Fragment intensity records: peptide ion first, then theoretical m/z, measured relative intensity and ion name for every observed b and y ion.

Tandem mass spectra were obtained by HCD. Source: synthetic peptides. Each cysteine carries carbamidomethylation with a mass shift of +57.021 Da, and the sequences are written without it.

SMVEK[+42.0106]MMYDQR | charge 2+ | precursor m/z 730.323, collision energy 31
175.119   15 [y1]
219.080   63 [b2]
303.178   83 [y2]
318.148   14 [b3]
418.204   21 [y3]
447.191   7 [b4]
507.231   11 [y7 2+]
581.268   45 [y4]
617.296   8 [b5]
712.308   63 [y5]
748.337   2 [b6]
843.349   100 [y6]
1013.454   64 [y7]
1142.497   83 [y8]
1241.565   37 [y9]

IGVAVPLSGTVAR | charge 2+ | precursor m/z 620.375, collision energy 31
171.113   4 [b2]
270.181   9 [b3]
341.218   21 [b4]
400.735   6 [y8 2+]
440.287   6 [b5]
450.269   1 [y9 2+]
503.294   2 [y5]
590.326   3 [y6]
703.410   2 [y7]
800.462   100 [y8]
899.531   8 [y9]
970.568   9 [y10]
1126.658   2 [y12]

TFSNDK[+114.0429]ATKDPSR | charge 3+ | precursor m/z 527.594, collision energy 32
175.119   4 [y1]
249.123   13 [b2]
336.155   1 [b3]
359.204   60 [y3]
474.231   9 [y4]
508.778   10 [y8 2+]
566.291   9 [y9 2+]
602.326   5 [y5]
623.313   13 [y10 2+]
666.829   100 [y11 2+]
703.373   11 [y6]
740.363   11 [y12 2+]
774.410   11 [y7]
1016.548   2 [y8]
1131.575   1 [y9]

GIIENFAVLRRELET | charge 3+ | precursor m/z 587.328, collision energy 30
171.113   10 [b2]
284.197   3 [b3]
543.817   3 [y9 2+]
617.351   5 [y10 2+]
674.373   35 [y11 2+]
738.894   76 [y12 2+]
795.436   100 [y13 2+]

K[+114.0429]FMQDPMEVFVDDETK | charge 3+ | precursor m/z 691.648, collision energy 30
147.113   8 [y1]
248.160   10 [y2]
377.203   3 [y3]
382.673   6 [b5 2+]
390.214   8 [b2]
427.201   6 [y7 2+]
431.200   24 [b6 2+]
492.230   14 [y4]
496.720   6 [b7 2+]
521.254   8 [b3]
561.241   17 [b8 2+]
607.257   43 [y5]
610.776   9 [b9 2+]
649.313   7 [b4]
655.303   7 [y11 2+]
706.325   65 [y6]
764.340   48 [b5]
853.394   100 [y7]
861.392   14 [b6]
952.462   49 [y8]
992.433   20 [b7]
1081.505   37 [y9]
1121.475   32 [b8]
1212.545   4 [y10]
1220.544   8 [b9]
1309.598   5 [y11]

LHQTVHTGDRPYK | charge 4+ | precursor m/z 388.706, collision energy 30
147.113   36 [y1]
251.150   100 [b2]
282.169   10 [y4 2+]
310.176   8 [y2]
325.167   44 [y8 3+]
358.189   6 [y9 3+]
358.696   7 [b6 2+]
368.193   34 [y6 2+]
379.209   19 [b3]
407.229   11 [y3]
418.717   86 [y7 2+]
434.558   6 [y11 3+]
469.237   21 [b12 3+]
480.257   87 [b4]
487.246   65 [y8 2+]
536.780   9 [y9 2+]
563.330   11 [y4]
587.304   7 [y10 2+]
735.378   75 [y6]
836.426   86 [y7]
973.485   6 [y8]

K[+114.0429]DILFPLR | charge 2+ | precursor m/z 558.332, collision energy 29
175.119   15 [y1]
288.203   4 [y2]
358.172   27 [b2]
385.256   100 [y3]
471.256   35 [b3]
532.324   81 [y4]
584.340   24 [b4]
645.408   84 [y5]
731.409   28 [b5]
758.492   74 [y6]
873.519   46 [y7]

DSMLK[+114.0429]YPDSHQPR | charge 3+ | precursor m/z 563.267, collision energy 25
175.119   2 [y1]
203.066   17 [b2]
269.148   2 [y4 2+]
272.172   8 [y2]
312.664   26 [y5 2+]
334.107   20 [b3]
370.178   1 [y6 2+]
400.230   8 [y3]
418.704   38 [y7 2+]
447.191   8 [b4]
500.236   61 [y8 2+]
537.289   3 [y4]
621.305   100 [y9 2+]
624.321   7 [y5]
677.847   92 [y10 2+]
689.329   10 [b5]
739.348   4 [y6]
743.367   53 [y11 2+]
786.883   3 [y12 2+]
836.401   34 [y7]
852.392   6 [b6]
949.445   1 [b7]
999.464   13 [y8]
1064.472   1 [b8]

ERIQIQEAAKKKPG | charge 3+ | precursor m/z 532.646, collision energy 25
173.092   75 [y2]
350.229   38 [y7 2+]
449.243   25 [b7 2+]
527.294   100 [b4]
557.377   12 [y5]
628.414   25 [y6]
640.378   25 [b5]
648.375   38 [b11 2+]
699.451   25 [y7]
712.423   100 [b12 2+]
768.436   12 [b6]
828.494   12 [y8]
897.479   25 [b7]